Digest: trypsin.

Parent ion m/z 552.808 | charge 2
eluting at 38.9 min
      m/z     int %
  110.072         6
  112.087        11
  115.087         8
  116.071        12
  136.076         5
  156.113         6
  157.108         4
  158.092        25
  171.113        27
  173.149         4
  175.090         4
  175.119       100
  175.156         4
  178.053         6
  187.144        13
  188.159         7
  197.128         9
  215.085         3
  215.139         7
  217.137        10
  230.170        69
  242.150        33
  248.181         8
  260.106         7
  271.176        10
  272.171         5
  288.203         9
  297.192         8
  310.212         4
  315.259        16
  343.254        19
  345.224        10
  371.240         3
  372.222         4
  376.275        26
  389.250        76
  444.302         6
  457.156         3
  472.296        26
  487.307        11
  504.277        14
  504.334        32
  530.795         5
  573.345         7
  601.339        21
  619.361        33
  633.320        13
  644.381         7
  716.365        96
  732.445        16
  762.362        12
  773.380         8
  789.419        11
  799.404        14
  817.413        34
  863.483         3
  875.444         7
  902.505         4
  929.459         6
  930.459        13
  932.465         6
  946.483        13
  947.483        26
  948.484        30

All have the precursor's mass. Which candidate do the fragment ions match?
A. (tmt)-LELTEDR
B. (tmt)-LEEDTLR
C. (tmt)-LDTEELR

Candidate B, (tmt)-LEEDTLR. A count of matched b and y ions gives 5 for A, 11 for B and 5 for C.

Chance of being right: 0.99
Ion assignments: y1 = 175.119 | b4 = 716.365 | y3 = 389.250 | intact tag = 230.170 | b5 = 817.413 | b2 = 472.296 | y1-NH3 = 158.092 | b3 = 601.339 | b1 = 343.254 | a1 = 315.259 | b5-H2O = 799.404 | y4 = 504.277 | internal TL-CO = 187.144 | y5 = 633.320 | y6 = 762.362 | R-NH3 immonium = 112.087 | a5 = 789.419 | y2-NH3 = 271.176 | y2 = 288.203 | internal TL-H2O = 197.128 | internal TL = 215.139 | a3 = 573.345 | a2 = 444.302 | y1-H2O = 157.108 | y3-NH3 = 372.222 | y3-H2O = 371.240